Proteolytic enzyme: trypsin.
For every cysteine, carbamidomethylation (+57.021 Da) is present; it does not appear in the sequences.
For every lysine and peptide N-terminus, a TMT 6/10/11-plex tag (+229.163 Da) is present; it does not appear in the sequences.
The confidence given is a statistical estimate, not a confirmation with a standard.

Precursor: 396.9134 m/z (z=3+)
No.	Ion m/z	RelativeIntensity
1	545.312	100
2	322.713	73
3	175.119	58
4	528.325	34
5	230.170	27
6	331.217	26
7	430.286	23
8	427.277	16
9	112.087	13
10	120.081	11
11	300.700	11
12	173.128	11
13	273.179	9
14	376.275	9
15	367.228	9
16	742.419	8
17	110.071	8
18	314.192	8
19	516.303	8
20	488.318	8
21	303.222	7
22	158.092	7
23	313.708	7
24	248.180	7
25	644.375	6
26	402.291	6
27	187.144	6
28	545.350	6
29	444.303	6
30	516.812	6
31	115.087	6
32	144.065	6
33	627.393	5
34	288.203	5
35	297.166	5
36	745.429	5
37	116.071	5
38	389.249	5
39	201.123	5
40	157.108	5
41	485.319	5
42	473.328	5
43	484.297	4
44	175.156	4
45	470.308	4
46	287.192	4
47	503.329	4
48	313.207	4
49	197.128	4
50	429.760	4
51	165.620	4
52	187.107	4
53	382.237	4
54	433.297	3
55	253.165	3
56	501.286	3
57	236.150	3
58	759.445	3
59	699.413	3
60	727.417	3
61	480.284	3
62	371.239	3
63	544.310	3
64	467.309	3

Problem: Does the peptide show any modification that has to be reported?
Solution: No, none to report.

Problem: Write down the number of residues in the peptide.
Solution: Its length is 8 residues.

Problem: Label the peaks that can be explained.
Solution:
175.119: y(1) +R
444.303: y(3) +IR
545.350: y(4) +T
273.179: y(4)²⁺
322.713: y(5)²⁺ +V
759.445: y(6) +D
429.760: y(7)²⁺ +V
331.217: b(1) +T
430.286: b(2) +V
545.312: b(3) +D
644.375: b(4) +V
745.429: b(5) +T
157.108: y(1)-H2O
158.092: y(1)-NH3
313.207: y(2)-H2O
314.192: y(2)-NH3
427.277: y(3)-NH3
528.325: y(4)-NH3
627.393: y(5)-NH3
313.708: y(5)-H2O²⁺
742.419: y(6)-NH3
727.417: b(5)-H2O
303.222: a(1)
402.291: a(2)
173.128: internal-VT-CO
201.123: internal-VT
371.239: internal-TIR
470.308: internal-VTIR
112.087: imm(R-NH3)
230.170: intact tag

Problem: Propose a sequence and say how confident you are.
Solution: TVDVTIRR (0.99)

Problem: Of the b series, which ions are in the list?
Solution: b1, b2, b3, b4 and b5.

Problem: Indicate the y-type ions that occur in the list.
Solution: y1, y3, y4, y5, y6 and y7.